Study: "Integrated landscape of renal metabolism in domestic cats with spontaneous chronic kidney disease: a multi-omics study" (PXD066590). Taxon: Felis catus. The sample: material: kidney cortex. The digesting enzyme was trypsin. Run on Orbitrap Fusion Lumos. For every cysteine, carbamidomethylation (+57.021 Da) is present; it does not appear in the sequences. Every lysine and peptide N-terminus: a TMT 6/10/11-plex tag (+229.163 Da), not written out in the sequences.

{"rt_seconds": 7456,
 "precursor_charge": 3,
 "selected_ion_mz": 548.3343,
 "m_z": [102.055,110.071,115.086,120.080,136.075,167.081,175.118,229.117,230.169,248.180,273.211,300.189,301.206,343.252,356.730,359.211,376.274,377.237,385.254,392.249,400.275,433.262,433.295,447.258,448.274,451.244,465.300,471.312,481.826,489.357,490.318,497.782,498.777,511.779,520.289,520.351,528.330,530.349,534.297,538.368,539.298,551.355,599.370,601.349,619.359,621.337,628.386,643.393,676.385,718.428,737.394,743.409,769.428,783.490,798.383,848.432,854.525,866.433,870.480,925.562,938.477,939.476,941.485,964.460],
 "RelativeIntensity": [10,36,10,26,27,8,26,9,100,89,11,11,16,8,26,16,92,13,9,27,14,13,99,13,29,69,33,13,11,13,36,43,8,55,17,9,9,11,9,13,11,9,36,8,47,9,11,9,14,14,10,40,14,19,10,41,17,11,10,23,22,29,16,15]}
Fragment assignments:
  376.274 y1 +K
  490.318 y2 +N
  619.359 y3 +E
  718.428 y4 +V
  343.252 b1 +L
  471.312 b2 +Q
  599.370 b3 +Q
  783.490 b5 +IA
  854.525 b6 +A
  925.562 b7 +A
  601.349 y3-18
  102.055 imm E
  230.169 tag ion
Top hit: LQQIAAAVENK, 99%
Mods: only the fixed ones | Monoisotopic mass: 1641.9820 Da | Bond coverage: 9 of 10 | Source protein: Sema domain-containing protein (PLXNB1, A0ABI8AQR7) | Protein positions: 2121-2131